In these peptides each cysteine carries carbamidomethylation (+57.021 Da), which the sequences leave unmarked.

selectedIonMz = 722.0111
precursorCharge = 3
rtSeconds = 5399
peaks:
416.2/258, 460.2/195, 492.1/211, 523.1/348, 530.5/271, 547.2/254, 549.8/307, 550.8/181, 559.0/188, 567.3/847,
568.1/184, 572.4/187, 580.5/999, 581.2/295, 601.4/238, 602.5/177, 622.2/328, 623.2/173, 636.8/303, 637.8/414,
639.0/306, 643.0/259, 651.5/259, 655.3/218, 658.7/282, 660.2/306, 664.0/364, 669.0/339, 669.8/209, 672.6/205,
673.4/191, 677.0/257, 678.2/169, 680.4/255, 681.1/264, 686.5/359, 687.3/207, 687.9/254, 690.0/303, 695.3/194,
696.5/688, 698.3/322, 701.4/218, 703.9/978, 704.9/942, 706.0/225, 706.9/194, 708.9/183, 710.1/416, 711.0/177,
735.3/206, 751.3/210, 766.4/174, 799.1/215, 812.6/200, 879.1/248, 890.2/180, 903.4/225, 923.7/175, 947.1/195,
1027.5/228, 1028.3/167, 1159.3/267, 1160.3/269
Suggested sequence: IWCFGPEGTGPNLLVDCTK
Certainty: probable
Runners-up: -
Monoisotopic mass: 2163.0129 Da | Precursor mass error: -0.7 ppm | Share of listed intensity explained: 15% | Bonds covered: 9 of 18 | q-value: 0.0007 | Precursor neutral mass: 2163.011 Da | Residues whose order the peaks leave open: I1-C3, F4-E7, G8-T9, P11-N12, C17-K19
Annotation: 460.2 = b3; 523.1 = y4; 530.5 = y9^2+; 559.0 = y10^2+; 622.2 = y5; 623.2 = y5 isotope; 637.8 = y12^2+; 658.7 = b12^2+; 735.3 = y6; 879.1 = b16^2+; 890.2 = b7

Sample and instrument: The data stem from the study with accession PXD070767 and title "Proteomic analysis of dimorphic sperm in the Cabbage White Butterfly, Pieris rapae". Source species: Pieris rapae rapae. Conditions of this sample: health: wild-caught adult male. Enzymatic digestion was performed using trypsin. Instrument: Orbitrap Fusion Lumos, CID. Fragment m/z values are accurate only to about 0.5.